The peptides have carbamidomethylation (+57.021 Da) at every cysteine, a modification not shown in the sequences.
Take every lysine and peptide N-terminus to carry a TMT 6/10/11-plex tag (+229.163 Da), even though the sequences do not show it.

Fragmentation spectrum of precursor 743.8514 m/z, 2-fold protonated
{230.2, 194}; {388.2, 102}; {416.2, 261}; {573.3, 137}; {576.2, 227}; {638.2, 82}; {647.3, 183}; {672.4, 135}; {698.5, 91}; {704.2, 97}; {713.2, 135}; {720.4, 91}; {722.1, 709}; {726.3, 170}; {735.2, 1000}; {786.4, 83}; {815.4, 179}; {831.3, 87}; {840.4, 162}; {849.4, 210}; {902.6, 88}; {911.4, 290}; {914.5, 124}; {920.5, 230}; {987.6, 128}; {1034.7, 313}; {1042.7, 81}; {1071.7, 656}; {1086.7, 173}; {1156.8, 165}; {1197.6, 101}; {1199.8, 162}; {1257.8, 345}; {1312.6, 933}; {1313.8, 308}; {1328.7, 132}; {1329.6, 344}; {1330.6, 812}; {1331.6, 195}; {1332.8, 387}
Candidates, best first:
1. WCATTANYDR | 99%
Molecular formula: C61[13C]4H96N17[15N]O20S
Calculated mass: 1485.6874 Da
Explained intensity: 48%
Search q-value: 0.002
Protein: Matrix metalloproteinase-9 (MMP9, P14780)
Species: Homo sapiens
Labelled peaks: a1 (388.2), b1 (416.2), b2 (576.2), y5 (638.2), b3 (647.3), a4 (720.4), precursor-H2O++ (735.2), b5-H2O (831.3), y7 (840.4), b5 (849.4), y8 (911.4), b6 (920.5), b7 (1034.7), y9 (1071.7), b8 (1197.6), b9 (1312.6)

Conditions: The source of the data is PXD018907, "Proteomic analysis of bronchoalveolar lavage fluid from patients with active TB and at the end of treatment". Sample origin: Homo sapiens. The sample: material: bronchoalveolar lavage fluid supernatant; mixed groups: active TB pretreatment and end of treatment in one TMT set; extract: albumin and IgG depleted, C18 StageTip fractionated peptides; fraction: fraction 4. Proteolysis was carried out with trypsin. MS2 spectra: CID, acquired on Orbitrap Fusion Lumos. Expect fragment mass errors of up to 0.5 m/z.